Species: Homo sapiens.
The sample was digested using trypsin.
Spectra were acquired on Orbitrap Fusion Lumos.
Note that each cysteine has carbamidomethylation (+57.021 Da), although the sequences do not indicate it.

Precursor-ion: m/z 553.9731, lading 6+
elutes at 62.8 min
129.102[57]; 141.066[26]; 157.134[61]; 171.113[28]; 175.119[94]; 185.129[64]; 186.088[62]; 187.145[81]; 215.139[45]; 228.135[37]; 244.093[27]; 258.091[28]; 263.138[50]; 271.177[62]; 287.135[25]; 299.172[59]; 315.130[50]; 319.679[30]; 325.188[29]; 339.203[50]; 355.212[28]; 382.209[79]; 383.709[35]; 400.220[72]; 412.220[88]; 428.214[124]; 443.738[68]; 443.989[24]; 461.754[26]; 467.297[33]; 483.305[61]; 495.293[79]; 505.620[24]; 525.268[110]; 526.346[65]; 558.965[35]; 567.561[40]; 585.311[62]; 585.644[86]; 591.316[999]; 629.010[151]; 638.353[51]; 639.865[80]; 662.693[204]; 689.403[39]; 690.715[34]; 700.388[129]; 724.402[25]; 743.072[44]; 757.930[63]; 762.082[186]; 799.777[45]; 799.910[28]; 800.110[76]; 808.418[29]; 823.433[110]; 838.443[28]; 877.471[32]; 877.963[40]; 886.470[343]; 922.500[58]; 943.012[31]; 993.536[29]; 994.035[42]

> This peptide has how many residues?
31 residues in total.

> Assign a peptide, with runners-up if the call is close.
IAGDAPLQGVLGGALTIPCHVHYLRPPPSRR, 0.99

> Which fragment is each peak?
157.134 [a(2)], 171.113 [int LG], 175.119 [y(1)], 185.129 [b(2)], 186.088 [int QG], 187.145 [int LT-CO], 215.139 [int LT], 228.135 [int LGG], 244.093 [int AGD], 258.091 [int PC], 299.172 [int LQG], 315.130 [int AGDA], 339.203 [int PLQ], 355.212 [y(6)++], 400.220 [a(5)], 428.214 [b(5)], 495.293 [int PLQGV], 505.620 [y(12)+++], 525.268 [b(6)], 558.965 [y(13)+++], 591.316 [y(14)+++], 629.010 [y(15)+++], 638.353 [b(7)], 639.865 [y(10)++], 662.693 [y(16)+++], 689.403 [y(11)++], 700.388 [y(17)+++], 743.072 [y(19)+++], 757.930 [y(12)++], 762.082 [y(20)+++], 799.777 [y(21)+++], 800.110 [y(21)+++ isotope], 823.433 [b(9)], 877.471 [y(14)-H2O++], 877.963 [y(14)-NH3++], 886.470 [y(14)++], 922.500 [b(10)], 943.012 [y(15)++], 993.536 [y(16)++], 994.035 [y(16)++ isotope]